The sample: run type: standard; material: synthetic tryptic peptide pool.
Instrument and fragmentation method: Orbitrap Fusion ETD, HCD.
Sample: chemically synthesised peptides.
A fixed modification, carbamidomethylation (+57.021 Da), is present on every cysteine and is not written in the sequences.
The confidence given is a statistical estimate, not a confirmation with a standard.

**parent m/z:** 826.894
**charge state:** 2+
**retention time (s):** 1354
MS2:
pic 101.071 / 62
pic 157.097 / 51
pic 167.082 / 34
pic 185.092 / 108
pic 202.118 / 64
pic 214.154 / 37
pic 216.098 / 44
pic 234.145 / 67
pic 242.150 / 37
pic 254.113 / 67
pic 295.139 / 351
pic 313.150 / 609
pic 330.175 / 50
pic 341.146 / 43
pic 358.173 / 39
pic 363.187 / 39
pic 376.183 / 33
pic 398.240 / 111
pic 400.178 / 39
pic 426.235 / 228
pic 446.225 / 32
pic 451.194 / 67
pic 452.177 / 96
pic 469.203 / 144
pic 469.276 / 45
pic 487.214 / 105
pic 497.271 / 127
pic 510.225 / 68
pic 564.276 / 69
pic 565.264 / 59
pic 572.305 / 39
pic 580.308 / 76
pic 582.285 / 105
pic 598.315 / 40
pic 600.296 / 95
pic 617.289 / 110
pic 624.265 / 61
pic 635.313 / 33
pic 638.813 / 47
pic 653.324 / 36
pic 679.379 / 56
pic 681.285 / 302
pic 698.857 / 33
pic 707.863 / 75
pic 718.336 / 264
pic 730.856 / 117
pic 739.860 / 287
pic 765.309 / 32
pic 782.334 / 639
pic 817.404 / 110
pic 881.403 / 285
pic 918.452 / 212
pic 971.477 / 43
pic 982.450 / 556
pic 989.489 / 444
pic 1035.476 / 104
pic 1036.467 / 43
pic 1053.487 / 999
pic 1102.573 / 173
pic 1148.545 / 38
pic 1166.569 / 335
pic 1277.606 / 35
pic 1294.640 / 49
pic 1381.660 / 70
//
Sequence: SSPSQIATVTGNM(+15.99)ESK
Est. probability: 99%
Formula: C66H113N19O28S | Intensity explained: 90%
Annotated peaks: 234.145 is y2 +SK | 363.187 is y3 +E | 510.225 is y4 +M(+15.99) | 624.265 is y5 +N | 681.285 is y6 +G | 782.334 is y7 +T | 881.403 is y8 +V | 982.450 is y9 +T | 1053.487 is y10 +A | 1166.569 is y11 +I | 1294.640 is y12 +Q | 1381.660 is y13 +S | 739.860 is y14++ +P | 487.214 is b5 | 600.296 is b6 +I | 446.225 is y4-CH4SO | 617.289 is y6-CH4SO | 718.336 is y7-CH4SO | 765.309 is y7-NH3 | 817.404 is y8-CH4SO | 918.452 is y9-CH4SO | 989.489 is y10-CH4SO | 1035.476 is y10-H2O | 1036.467 is y10-NH3 | 1102.573 is y11-CH4SO | 1277.606 is y12-NH3 | 638.813 is y12-H2O++ | 707.863 is y14-CH4SO++ | 730.856 is y14-H2O++ | 254.113 is b3-H2O | 341.146 is b4-H2O | 469.203 is b5-H2O | 582.285 is b6-H2O | 653.324 is b7-H2O | 572.305 is a6 | 157.097 is internal SP-CO | 167.082 is internal SP-H2O | 185.092 is internal SP | 214.154 is internal QI-CO | 216.098 is internal SQ | 242.150 is internal QI | 295.139 is internal PSQ-H2O | 313.150 is internal PSQ | 400.178 is internal SPSQ | 426.235 is internal PSQI | 497.271 is internal PSQIA | 598.315 is internal PSQIAT | 101.071 is immonium Q